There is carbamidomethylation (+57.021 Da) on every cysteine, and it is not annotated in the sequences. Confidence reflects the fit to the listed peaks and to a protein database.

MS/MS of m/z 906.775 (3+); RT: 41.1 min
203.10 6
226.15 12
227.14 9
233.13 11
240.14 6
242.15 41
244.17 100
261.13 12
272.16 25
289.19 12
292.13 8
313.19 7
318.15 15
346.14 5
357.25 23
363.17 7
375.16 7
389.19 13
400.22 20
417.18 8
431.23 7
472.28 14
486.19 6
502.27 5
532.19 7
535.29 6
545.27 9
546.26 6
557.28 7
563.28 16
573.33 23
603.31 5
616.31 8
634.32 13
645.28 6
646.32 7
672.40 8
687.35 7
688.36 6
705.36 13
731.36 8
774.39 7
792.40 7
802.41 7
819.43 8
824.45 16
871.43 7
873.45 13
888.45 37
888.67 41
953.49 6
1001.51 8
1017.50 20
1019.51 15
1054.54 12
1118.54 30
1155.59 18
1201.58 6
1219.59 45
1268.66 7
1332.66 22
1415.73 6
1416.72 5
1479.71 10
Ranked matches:
1) SALQYAASVAGLM(+15.99)ITTECM(+31.99)VTDLPK (probable)
Formula: C115H192N28O41S3; Cleavages seen: 12 of 24; Protein's organism: Escherichia coli; Measured neutral mass: 2717.303 Da
Peak labels: y2-H2O = 226.15 | y2-NH3 = 227.14 | int. AGL = 242.15 | y2 = 244.17 | b3 = 272.16 | int. ALQ = 313.19 | int. GLM(+15.99) = 318.15 | y3 = 357.25 | int. QYA = 363.17 | int. AGLM(+15.99) = 389.19 | b4 = 400.22 | int. GLM(+15.99)I = 431.23 | y4 = 472.28 | a5 = 535.29 | b5-H2O = 545.27 | b5-NH3 = 546.26 | b5 = 563.28 | y5 = 573.33 | b6-H2O = 616.31 | b6 = 634.32 | y6 = 672.40 | b7-H2O = 687.35 | b7 = 705.36 | b8-H2O = 774.39 | b8 = 792.40 | b9-H2O = 873.45 | b11-H2O = 1001.51 | b11 = 1019.51

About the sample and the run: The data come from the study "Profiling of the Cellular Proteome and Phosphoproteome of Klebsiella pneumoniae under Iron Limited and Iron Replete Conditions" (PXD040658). Source organism: Escherichia coli. Cells lysed in SDS with sonication, reduced, alkylated, acetone precipitated, trypsin/LysC digested; TiO2 phosphopeptide enrichment, STAGE tip cleanup; Evosep One, 15 cm PepSep column, 44-min gradient, Orbitrap Exploris 240 HCD, label-free quantification. Sample conditions: strain: ATCC 700721; material: cells; treatment: iron replete (10 µM FeSO4); medium: M9 minimal medium; extract: phosphopeptide enrichment (TiO2). Proteins were subjected to digestion with trypsin. Acquisition: HCD on Orbitrap Exploris 240.